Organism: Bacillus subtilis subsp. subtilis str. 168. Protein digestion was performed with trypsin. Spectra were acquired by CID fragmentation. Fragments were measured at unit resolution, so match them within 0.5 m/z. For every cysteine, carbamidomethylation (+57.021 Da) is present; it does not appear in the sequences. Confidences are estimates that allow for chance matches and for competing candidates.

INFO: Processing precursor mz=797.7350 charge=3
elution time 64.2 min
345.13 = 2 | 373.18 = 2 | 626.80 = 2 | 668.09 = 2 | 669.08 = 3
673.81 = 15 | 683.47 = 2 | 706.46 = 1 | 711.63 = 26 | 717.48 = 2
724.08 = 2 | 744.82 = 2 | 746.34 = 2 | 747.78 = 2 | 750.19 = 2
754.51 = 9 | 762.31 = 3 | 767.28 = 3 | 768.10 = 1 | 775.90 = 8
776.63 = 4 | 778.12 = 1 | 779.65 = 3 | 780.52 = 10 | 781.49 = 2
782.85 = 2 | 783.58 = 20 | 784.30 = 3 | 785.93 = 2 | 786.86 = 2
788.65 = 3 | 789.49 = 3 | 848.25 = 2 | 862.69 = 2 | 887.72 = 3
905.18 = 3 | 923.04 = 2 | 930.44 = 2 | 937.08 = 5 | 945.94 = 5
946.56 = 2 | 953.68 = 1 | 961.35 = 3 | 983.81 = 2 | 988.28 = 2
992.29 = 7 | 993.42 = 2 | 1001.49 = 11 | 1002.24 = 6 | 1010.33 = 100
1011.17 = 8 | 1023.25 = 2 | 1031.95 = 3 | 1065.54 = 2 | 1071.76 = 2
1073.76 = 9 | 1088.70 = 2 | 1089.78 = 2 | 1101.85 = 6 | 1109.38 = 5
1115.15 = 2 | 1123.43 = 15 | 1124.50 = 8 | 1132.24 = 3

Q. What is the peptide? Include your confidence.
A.
1. [+43.0058]-TDIPLNATGERQARETGEYVK 0.85

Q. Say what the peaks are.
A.
- 1010.33: y18^2
- 711.63: y19^3
- 673.81: y18^3
- 1123.43: b20^2
- 1001.49: y18-NH3^2 or y18-H2O^2
- 1073.76: b19^2
- 669.08: y11^2
- 905.18: y16^2
- 345.13: a3
- 373.18: b3

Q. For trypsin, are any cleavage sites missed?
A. 2 found, after R11 and R14.

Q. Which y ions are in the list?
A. y11, y16, y18 and y19.

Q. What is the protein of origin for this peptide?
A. Uncharacterized phosphatase PhoE (phoE, O07617), residues 24 to 44.